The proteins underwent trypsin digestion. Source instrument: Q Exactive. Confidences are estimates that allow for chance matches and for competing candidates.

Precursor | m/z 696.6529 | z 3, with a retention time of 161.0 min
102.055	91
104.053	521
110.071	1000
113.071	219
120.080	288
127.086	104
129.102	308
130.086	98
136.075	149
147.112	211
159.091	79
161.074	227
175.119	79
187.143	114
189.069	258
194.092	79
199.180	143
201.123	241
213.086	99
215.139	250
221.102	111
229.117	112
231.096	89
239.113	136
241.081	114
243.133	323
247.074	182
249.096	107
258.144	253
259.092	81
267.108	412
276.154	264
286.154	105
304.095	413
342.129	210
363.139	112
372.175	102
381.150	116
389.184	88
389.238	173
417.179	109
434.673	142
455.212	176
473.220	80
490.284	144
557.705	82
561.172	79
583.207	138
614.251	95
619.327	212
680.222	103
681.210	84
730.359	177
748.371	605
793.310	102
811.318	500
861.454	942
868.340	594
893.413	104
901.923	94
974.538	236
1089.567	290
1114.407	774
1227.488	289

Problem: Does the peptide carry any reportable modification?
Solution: None.

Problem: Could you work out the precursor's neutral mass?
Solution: Taking the proton mass 1.00728 off the m/z and then multiplying by 3 gives 2086.937 Da.

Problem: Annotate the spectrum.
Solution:
147.112,y1 +K
276.154,y2 +E
389.238,y3 +I
490.284,y4 +T
619.327,y5 +E
748.371,y6 +E
861.454,y7 +I
974.538,y8 +I
1089.567,y9 +D
267.108,b2 +HE
381.150,b3 +N
583.207,b5 +SD
811.318,b7 +DI
868.340,b8 +G
434.673,b8 2+
1114.407,b10 +MD
557.705,b10 2+
1227.488,b11 +I
614.251,b11 2+
129.102,y1-H2O
130.086,y1-NH3
258.144,y2-H2O
730.359,y6-H2O
249.096,b2-H2O
363.139,b3-H2O
680.222,b6-H2O
681.210,b6-NH3
793.310,b7-H2O
239.113,a2
161.074,internal-GM-CO
187.143,internal-TI-CO
189.069,internal-GM
201.123,internal-DI-CO
213.086,internal-ET-H2O
215.139,internal-TI
229.117,internal-DI
231.096,internal-ET
241.081,internal-EE-H2O
243.133,internal-IE
247.074,internal-MD
259.092,internal-EE
304.095,internal-GMD
372.175,internal-IEE
417.179,internal-DIGM
473.220,internal-IEET
102.055,immonium E
104.053,immonium M
110.071,immonium H

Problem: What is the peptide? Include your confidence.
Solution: HENSDDIGMDIIEETIEK (99%)